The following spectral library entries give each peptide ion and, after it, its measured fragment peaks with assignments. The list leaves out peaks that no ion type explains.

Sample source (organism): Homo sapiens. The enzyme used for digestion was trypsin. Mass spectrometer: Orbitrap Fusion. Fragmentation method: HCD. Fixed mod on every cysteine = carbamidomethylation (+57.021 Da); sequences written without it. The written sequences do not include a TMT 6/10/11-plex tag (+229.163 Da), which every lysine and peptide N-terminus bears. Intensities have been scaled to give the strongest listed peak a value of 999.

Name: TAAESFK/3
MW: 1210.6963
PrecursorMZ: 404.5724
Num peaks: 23
102.0550 144 immonium E
120.0808 617 immonium F
230.1702 229 tag ion
262.1754 36 y_2++
303.2225 26 a_1
331.2179 127 b_1
359.2497 19 y_1-NH3
374.2602 70 a_2
376.2756 999 y_1
384.2439 25 b_2-H2O
402.2549 473 b_2
445.2972 111 a_3
473.2923 568 b_3
523.3443 310 y_2
574.3401 112 a_4
592.3658 24 y_3-H2O
602.3352 368 b_4
610.3766 205 y_3
661.3716 38 a_5
671.3569 116 b_5-H2O
689.3676 100 b_5
721.4101 42 y_4-H2O
739.4236 13 y_4
Chance of being right: 98%

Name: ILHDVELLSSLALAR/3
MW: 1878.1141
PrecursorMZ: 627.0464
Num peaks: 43
110.0712 92 immonium H
175.1190 80 y_1
187.1080 27 internal-DV-CO
201.1229 19 internal-LS
215.1021 19 internal-DV
229.1177 19 internal-VE
229.1296 15 y_2-NH3
230.1701 28 tag ion
246.1555 16 y_2
253.0929 27 internal-HD
270.1443 21 internal-LSS-H2O
288.1546 15 internal-LSS
297.2018 191 b_3++
342.2130 19 y_3-NH3
343.2533 40 b_1
344.1441 23 internal-DVE
354.7154 999 b_4++
359.1917 21 internal-SSLA
359.2396 39 y_3
404.2495 285 b_5++
430.2769 120 y_4
456.3381 218 b_2
459.7654 29 b_6-H2O++
468.7710 945 b_6++
516.3079 18 b_7-H2O++
525.3132 271 b_7++
543.3616 79 y_5
565.4024 19 a_3
581.8553 24 b_8++
593.3975 73 b_3
630.3935 206 y_6
699.4155 19 y_7-H2O
708.4248 185 b_4
717.4258 731 y_7
807.4940 49 b_5
812.4988 28 y_8-H2O
830.5101 471 y_8
936.5358 138 b_6
943.5933 269 y_9
1049.6171 44 b_7
1054.6249 48 y_10-H2O
1072.6364 253 y_10
1171.7070 48 y_11
Chance of being right: 99%

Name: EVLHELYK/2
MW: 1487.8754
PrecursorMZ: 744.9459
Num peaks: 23
110.0712 300 immonium H
136.0755 87 immonium Y
230.1700 999 tag ion
331.2192 95 a_1
359.2124 472 b_1
376.2751 475 y_1
430.2861 140 a_2
458.2809 407 b_2
459.7661 72 y_5++
539.3389 280 y_2
543.3699 65 a_3
571.3672 406 b_3
652.4215 304 y_3
708.4264 242 b_4
735.9426 65 parent-H2O++
736.4412 69 parent-NH3++
781.4678 293 y_4
837.4666 352 b_5
918.5242 469 y_5
950.5525 231 b_6
1031.6132 278 y_6
1113.6166 149 b_7
1130.6719 195 y_7
Chance of being right: 99%

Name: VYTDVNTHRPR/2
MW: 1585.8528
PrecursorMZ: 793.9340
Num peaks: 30
175.1188 20 y_1
230.1703 155 tag ion
272.1714 131 y_2
301.2436 94 a_1
329.2383 151 b_1
440.2487 24 y_7++
492.3020 54 b_2
565.3279 25 y_4
593.3498 29 b_3
649.8389 32 b_9-NH3++
658.3522 65 b_9++
666.3788 25 y_5
706.8781 27 b_10++
707.3732 38 b_10++ 13C
708.3766 321 b_4
780.4223 20 y_6
784.9285 271 parent-H2O++
785.4230 999 parent-NH3++
807.4489 24 b_5
862.4626 52 y_7-NH3
879.4905 210 y_7
921.4881 49 b_6
977.4974 24 y_8-NH3
994.5201 31 y_8
1022.5358 30 b_7
1078.5381 25 y_9-NH3
1095.5648 46 y_9
1241.6060 69 y_10-NH3
1258.6277 111 y_10
1315.6910 48 b_9
Chance of being right: 99%

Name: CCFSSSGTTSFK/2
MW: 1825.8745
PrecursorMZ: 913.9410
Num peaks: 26
230.1701 999 tag ion
362.2069 139 a_1
376.2756 488 y_1
390.2003 271 b_1
522.2347 97 a_2
523.3441 188 y_2
550.2335 167 b_2
610.3768 175 y_3
669.3041 137 a_3
697.3015 183 b_3
711.4247 132 y_4
784.3334 187 b_4
812.4755 100 y_5
869.4968 169 y_6
871.3652 160 b_5
904.9385 295 parent-H2O++
956.5271 173 y_7
958.3920 145 b_6
1043.5592 253 y_8
1116.4674 159 b_8
1130.5907 247 y_9
1217.5105 111 b_9
1277.6580 142 y_10
1304.5394 101 b_10
1437.6884 200 y_11
1451.6115 91 b_11
Chance of being right: 99%